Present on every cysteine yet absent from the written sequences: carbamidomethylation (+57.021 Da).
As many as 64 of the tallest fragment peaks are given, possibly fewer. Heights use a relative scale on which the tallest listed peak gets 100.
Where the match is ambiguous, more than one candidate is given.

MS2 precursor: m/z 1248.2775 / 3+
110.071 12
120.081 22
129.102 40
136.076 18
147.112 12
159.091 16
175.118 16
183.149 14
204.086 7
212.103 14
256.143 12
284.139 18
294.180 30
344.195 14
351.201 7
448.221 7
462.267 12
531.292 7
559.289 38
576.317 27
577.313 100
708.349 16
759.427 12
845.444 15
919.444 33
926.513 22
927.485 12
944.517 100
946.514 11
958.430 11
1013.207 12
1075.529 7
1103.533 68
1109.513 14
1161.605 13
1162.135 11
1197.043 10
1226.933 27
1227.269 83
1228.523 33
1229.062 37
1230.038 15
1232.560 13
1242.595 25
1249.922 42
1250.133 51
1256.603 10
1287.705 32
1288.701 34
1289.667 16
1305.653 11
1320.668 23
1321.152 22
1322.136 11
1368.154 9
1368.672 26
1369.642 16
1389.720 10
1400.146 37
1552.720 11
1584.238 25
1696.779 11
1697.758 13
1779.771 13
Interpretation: KIGYNPATVPFVPISGWHGDNM[Oxidation]LEPSPNMPWFK, 90%
Modifications: oxidation on M22; Formula: C175H252N42O46S2; Species: Homo sapiens
Matched peaks: {"110.071": "immonium H", "120.081": "immonium F", "129.102": "y_1-H2O", "136.076": "immonium Y", "147.112": "y_1", "159.091": "immonium W", "212.103": "int. NP", "256.143": "int. PW-CO", "284.139": "int. PW", "294.180": "y_2", "344.195": "int. VPF", "448.221": "int. IGYN", "462.267": "b_4", "559.289": "b_5-NH3", "576.317": "b_5", "577.313": "y_4", "708.349": "y_5", "845.444": "b_8", "919.444": "y_7", "926.513": "b_9-H2O", "927.485": "b_9-NH3", "944.517": "b_9", "958.430": "y_16++", "1103.533": "y_9", "1226.933": "prec-CH4SO+++", "1227.269": "prec-CH4SO+++ M+1", "1232.560": "y_10", "1242.595": "prec-NH3+++", "1287.705": "b_12", "1288.701": "b_12 M+1", "1320.668": "b_24++", "1368.154": "y_24-CH4SO++", "1400.146": "y_24++", "1584.238": "y_28++"}

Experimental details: Taxon: Homo sapiens. Experimental condition: material: cell line; strain: OVCA433. Digest: trypsin. Which fragmentation method? HCD.